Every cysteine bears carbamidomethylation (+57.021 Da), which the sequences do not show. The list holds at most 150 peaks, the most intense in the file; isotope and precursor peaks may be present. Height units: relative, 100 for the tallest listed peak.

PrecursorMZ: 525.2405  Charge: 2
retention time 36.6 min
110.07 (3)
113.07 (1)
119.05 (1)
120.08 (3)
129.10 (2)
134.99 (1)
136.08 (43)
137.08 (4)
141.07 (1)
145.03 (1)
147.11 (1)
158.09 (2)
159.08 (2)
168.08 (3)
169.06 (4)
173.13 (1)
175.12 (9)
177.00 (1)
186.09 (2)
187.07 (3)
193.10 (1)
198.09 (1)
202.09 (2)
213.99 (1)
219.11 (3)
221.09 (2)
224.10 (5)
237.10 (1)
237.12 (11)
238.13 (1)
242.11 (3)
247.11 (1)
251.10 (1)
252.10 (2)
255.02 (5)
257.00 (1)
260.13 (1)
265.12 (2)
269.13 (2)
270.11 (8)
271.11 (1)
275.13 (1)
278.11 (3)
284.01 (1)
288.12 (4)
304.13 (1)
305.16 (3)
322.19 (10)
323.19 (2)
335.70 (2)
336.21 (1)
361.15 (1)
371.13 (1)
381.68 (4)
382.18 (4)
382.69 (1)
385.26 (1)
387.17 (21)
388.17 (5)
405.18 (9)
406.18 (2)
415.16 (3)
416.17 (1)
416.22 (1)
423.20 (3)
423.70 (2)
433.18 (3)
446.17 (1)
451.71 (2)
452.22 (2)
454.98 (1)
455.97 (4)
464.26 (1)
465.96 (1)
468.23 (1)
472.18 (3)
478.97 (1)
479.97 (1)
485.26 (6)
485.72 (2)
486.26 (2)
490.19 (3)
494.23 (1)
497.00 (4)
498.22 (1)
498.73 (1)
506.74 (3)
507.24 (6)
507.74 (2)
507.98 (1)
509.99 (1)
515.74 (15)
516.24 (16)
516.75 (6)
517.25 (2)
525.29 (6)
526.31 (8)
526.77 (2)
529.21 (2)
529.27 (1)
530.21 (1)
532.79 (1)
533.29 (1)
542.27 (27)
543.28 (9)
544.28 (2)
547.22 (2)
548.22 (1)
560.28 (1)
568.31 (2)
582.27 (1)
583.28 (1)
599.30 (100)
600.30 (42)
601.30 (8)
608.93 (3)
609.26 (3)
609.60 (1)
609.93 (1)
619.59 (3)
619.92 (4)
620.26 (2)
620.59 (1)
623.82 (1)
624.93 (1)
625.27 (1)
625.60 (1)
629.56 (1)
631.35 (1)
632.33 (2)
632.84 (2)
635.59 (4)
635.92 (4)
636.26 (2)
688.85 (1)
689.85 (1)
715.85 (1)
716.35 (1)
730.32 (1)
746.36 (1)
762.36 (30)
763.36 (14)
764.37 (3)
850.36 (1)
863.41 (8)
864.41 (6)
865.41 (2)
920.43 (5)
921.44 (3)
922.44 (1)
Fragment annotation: 175.12 (y1+); 322.19 (y2+); 542.27 (y4+); 599.30 (y5+); 762.36 (y6+); 381.68 (y6++); 863.41 (y7+); 920.43 (y8+); 187.07 (b2+); 288.12 (b3+); 158.09 (y1-NH3+); 305.16 (y2-NH3+); 468.23 (y3-NH3+); 582.27 (y5-NH3+); 423.20 (y7-H2O++); 451.71 (y8-H2O++); 169.06 (b2-H2O+); 270.11 (b3-H2O+); 433.18 (b4-H2O+); 490.19 (b5-H2O+); 547.22 (b6-H2O+); 159.08 (a2+); 260.13 (a3+); 193.10 (YG-CO internal); 221.09 (YG internal); 237.12 (TY-CO internal); 247.11 (TY-H2O internal); 265.12 (TY internal); 278.11 (YGG internal); 120.08 (imm. F); 136.08 (imm. Y); 137.08 (imm. Y isotope); 238.13 (TY-CO internal isotope); 271.11 (b3-H2O+ isotope); 323.19 (y2+ isotope); 382.18 (y6++ isotope); 382.69 (y6++ 2nd isotope); 423.70 (y7-H2O++ isotope); 452.22 (y8-H2O++ isotope); 543.28 (y4+ isotope); 544.28 (y4+ 2nd isotope); 548.22 (b6-H2O+ isotope); 583.28 (y5-NH3+ isotope); 600.30 (y5+ isotope); 601.30 (y5+ 2nd isotope); 763.36 (y6+ isotope); 764.37 (y6+ 2nd isotope); 864.41 (y7+ isotope); 865.41 (y7+ 2nd isotope); 921.44 (y8+ isotope); 922.44 (y8+ 2nd isotope)
Putative peptide: Q(deam)GTYGGYFR, probability 99%
Theoretical neutral mass: 1048.4614 Da
Explained intensity: 63%
Precursor neutral mass: 1048.466 Da

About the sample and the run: Source species: Homo sapiens. Proteins were subjected to digestion with trypsin. The data were collected using HCD fragmentation.